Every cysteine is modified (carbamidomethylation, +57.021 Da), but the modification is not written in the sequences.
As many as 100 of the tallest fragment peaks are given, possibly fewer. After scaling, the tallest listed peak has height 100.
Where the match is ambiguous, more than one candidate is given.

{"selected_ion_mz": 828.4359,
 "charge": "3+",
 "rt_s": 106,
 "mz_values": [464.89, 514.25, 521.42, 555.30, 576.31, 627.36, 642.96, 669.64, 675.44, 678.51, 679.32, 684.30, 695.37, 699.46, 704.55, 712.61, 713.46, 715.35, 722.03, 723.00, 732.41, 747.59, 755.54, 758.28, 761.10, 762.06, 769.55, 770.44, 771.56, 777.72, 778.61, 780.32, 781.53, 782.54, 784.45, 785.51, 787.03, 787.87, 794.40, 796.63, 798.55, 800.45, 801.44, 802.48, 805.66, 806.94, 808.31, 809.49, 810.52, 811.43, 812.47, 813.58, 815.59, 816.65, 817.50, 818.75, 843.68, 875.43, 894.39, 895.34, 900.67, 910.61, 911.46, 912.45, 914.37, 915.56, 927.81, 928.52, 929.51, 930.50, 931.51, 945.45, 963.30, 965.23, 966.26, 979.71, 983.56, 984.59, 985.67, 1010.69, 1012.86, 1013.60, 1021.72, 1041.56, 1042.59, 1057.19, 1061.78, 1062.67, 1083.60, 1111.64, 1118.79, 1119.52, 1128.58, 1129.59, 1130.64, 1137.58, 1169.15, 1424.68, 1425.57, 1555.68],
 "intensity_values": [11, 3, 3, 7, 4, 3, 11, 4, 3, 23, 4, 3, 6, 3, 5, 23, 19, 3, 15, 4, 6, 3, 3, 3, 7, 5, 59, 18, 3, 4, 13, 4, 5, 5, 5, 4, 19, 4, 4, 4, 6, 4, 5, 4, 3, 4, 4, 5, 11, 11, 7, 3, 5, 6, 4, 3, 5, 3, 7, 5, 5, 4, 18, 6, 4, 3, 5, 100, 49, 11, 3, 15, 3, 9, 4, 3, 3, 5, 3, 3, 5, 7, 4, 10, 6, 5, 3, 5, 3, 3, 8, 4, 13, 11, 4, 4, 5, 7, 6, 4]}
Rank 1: NANAALENLPEFASLPVEELITK
ID confidence: 0.99
Alternative assignments: none found
Precursor error: -3.9 ppm
Backbone bonds with an ion: 10 of 22
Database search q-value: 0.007
Neutral mass: 2482.286 Da
Specificity: one end was not made by the enzyme
Order not shown by the fragments: N1-A4, A5-L6, N8-L9, P10-E11, P16-V17, E18-K23
Marked peaks: 732.41 y6; 928.52 y8; 464.89 y8(2+); 1041.56 y9; 1128.58 y10; 787.03 y14(2+); 965.23 y17(2+); 1057.19 y19(2+); 555.30 b6; 684.30 b7; 911.46 b9; 1137.58 b11; 642.96 b12(2+); 678.51 b13(2+); 722.03 b14(2+); 1555.68 b15; 778.61 b15(2+); 715.35 y6-NH3; 1111.64 y10-NH3; 780.32 b8-H2O; 894.39 b9-NH3; 1119.52 b11-H2O; 1424.68 b14-H2O; 769.55 b15-H2O(2+); 895.34 b9-NH3 iso1; 912.45 b9 iso1; 929.51 y8 iso1; 1042.59 y9 iso1; 1129.59 y10 iso1; 1425.57 b14-H2O iso1

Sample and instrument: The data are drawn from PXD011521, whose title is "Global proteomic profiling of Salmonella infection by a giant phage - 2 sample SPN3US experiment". Protein cleavage by trypsin. MS instrument: LTQ Orbitrap Velos. The fragment scans are low resolution (about ±0.5 m/z).